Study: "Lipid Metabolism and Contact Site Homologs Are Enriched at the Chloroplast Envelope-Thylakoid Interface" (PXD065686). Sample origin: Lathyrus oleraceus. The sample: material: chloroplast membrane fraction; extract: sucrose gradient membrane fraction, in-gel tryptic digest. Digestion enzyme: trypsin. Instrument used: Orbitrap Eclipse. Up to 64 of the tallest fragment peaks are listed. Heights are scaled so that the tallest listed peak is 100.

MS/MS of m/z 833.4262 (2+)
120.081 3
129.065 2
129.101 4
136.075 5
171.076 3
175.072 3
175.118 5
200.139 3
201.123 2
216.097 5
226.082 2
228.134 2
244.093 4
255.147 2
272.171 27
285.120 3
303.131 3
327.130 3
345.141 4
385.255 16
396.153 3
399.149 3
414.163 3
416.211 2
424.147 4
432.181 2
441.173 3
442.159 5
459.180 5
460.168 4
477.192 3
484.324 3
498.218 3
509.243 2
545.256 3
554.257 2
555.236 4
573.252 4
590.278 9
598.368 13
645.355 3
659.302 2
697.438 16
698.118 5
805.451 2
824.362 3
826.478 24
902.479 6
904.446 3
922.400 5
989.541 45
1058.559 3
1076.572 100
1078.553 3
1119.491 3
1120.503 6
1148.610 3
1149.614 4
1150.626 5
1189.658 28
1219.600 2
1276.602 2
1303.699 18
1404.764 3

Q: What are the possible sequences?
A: SSSTNLSYEVNVIPR [0.99]

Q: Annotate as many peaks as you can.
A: 136.08: imm(Y); 175.07: b2+; 175.12: y1+; 200.14: internal-NL-CO; 201.12: internal-LS; 216.10: internal-TN; 228.13: internal-NL; 244.09: b3-H2O+; 255.15: y2-NH3+; 272.17: y2+; 285.12: internal-STN-H2O; 303.13: internal-STN; 345.14: b4-H2O+; 385.26: y3+; 416.21: internal-STNL; 459.18: b5-H2O+; 460.17: b5-NH3+; 477.19: b5+; 484.32: y4+; 573.25: b6-NH3+; 590.28: b6+; 598.37: y5+; 659.30: b7-H2O+; 697.44: y6+; 826.48: y7+; 989.54: y8+; 1058.56: y9-H2O+; 1076.57: y9+; 1189.66: y10+; 1303.70: y11+

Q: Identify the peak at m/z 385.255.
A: m/z 385.255 corresponds to y3+, i.e. the last 3 residues (IPR), charge 1+.

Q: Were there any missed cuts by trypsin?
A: Count: 0.

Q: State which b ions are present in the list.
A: b2, b5 and b6.

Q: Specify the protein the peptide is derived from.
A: Coenzyme Q-binding protein COQ10 START domain-containing protein (KIW84_071213, A0A9D4VIV4, Pisum sativum), residues 194 to 208.